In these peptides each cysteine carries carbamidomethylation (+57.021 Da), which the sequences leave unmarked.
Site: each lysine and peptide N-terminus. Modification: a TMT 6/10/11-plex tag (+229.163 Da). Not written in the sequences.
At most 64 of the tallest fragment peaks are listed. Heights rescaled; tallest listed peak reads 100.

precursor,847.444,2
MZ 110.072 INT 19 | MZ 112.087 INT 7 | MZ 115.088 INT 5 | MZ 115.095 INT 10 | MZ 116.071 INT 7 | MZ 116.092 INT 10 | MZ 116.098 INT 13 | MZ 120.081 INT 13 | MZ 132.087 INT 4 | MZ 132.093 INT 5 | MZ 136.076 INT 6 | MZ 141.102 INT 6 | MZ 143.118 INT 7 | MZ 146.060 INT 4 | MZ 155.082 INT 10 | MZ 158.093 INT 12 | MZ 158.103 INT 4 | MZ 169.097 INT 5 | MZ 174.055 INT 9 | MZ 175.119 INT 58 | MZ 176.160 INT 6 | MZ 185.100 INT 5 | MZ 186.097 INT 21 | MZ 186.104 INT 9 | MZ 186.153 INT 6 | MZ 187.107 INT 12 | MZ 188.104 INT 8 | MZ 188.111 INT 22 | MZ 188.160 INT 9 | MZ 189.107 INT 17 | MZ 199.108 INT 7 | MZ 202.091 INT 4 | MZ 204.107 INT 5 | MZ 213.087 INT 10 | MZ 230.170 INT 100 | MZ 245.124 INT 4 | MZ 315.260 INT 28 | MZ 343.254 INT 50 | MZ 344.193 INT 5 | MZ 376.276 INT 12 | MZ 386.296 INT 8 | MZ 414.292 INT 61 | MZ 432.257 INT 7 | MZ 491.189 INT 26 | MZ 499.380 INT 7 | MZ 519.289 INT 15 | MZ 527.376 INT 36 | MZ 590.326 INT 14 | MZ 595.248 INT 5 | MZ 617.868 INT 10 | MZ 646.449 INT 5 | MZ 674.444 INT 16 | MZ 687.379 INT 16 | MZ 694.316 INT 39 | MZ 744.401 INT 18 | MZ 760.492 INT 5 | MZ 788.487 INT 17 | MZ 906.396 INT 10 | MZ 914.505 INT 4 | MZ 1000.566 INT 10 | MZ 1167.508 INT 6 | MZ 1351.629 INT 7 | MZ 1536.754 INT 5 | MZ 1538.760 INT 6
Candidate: LALFNPDVSW[Dioxidation]DR
Match probability: 0.85
PTMs: dioxidation on W10
Molecular formula: C74[13C]4H117N18[15N]O23
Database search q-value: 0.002
Protein match: Cytochrome c oxidase subunit NDUFA4 (Ndufa4, Q62425)
Position in protein: 36-47
Order not fixed by the main ion series: P6-D7, S9-D11
Fragment assignments: 175.119 = y1 | 595.248 = y4 | 694.316 = y5 | 906.396 = y7 | 1167.508 = y9 | 1351.629 = y11 | 343.254 = b1 | 414.292 = b2 | 527.376 = b3 | 674.444 = b4 | 788.487 = b5 | 1000.566 = b7 | 158.093 = y1-NH3 | 491.189 = y3-NH3 | 315.260 = a1 | 386.296 = a2 | 499.380 = a3 | 646.449 = a4 | 760.492 = a5 | 169.097 = int VS-H2O | 187.107 = int VS | 213.087 = int PD | 112.087 = R-NH3 immonium | 120.081 = F immonium | 230.170 = intact tag

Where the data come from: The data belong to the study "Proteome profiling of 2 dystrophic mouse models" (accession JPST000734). Organism: Mus musculus. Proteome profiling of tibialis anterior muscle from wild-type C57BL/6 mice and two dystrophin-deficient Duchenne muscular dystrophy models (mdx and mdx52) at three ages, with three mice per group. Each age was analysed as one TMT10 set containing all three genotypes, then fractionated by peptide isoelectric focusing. Sample details: strain: C57BL/6 background; material: tibialis anterior muscle; health: mixed: healthy and Duchenne muscular dystrophy models; time: 16 weeks of age; multiplexed genotypes: wild type, mdx, mdx52 (3 mice each); fraction: IEF fraction 48. The proteins had been digested by trypsin. Instrument: Q Exactive (fragmentation by HCD).